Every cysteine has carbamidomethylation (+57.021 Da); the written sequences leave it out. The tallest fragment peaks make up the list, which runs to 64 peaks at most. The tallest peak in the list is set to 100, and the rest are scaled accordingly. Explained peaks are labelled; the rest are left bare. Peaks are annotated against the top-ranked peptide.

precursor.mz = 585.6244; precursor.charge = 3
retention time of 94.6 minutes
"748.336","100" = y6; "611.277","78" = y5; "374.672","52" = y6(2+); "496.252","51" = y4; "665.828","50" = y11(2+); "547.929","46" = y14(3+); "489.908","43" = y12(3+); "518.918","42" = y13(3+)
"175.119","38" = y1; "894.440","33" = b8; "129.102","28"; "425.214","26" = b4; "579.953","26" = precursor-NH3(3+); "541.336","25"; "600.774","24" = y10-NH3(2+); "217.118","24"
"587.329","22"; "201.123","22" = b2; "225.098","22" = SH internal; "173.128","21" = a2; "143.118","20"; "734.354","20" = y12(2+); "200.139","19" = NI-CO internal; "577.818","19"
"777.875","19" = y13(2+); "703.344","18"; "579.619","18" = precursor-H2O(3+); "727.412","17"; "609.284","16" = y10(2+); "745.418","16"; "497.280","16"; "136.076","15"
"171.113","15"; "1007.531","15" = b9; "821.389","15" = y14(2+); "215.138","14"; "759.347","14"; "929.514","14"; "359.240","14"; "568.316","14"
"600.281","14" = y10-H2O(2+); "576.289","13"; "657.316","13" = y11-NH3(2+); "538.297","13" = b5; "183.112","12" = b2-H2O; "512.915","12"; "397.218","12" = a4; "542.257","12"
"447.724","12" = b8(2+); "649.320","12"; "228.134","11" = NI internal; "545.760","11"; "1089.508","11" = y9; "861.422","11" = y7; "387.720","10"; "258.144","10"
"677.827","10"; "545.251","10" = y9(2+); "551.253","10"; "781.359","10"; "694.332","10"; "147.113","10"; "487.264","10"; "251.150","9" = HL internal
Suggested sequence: LSSHLQNNIHDFSSR [99%]
Calculated monoisotopic mass: 1753.8496 Da

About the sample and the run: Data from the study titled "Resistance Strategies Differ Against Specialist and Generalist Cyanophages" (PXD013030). Recorded for this sample: organism: Synechococcus; treatment: uninfected. Digest: trypsin. The spectra come from Q Exactive, and fragmentation was by HCD.